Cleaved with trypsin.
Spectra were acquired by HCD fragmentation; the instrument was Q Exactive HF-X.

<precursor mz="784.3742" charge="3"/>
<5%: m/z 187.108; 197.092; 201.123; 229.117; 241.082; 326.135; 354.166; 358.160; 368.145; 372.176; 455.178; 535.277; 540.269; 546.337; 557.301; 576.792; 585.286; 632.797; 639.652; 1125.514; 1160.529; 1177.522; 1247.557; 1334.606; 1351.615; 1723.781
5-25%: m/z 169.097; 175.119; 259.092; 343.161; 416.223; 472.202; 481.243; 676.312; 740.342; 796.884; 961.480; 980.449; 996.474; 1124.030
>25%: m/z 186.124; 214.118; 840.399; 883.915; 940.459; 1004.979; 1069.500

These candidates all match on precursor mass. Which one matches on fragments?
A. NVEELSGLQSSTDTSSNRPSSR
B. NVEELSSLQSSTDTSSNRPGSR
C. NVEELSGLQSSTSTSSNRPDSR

The answer is B.

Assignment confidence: high
Matched peaks:
y1 175.119
a2 186.124
b2-NH3 197.092
internal-LS 201.123
b2 214.118
internal-VE 229.117
internal-EE-H2O 241.082
internal-EE 259.092
b3-NH3 326.135
b3 343.161
internal-EEL-H2O 354.166
internal-VEE 358.160
internal-EEL 372.176
y4 416.223
b4-NH3 455.178
b4 472.202
y9++ 481.243
b5 585.286
y12++ 632.797
y13++ 676.312
y14++ 740.342
y15++ 796.884
y16++ 840.399
y17++ 883.915
y18++ 940.459
y9 961.480
y19-NH3++ 996.474
y19++ 1004.979
y20++ 1069.500
y11-NH3 1160.529
y12-NH3 1247.557
y13 1351.615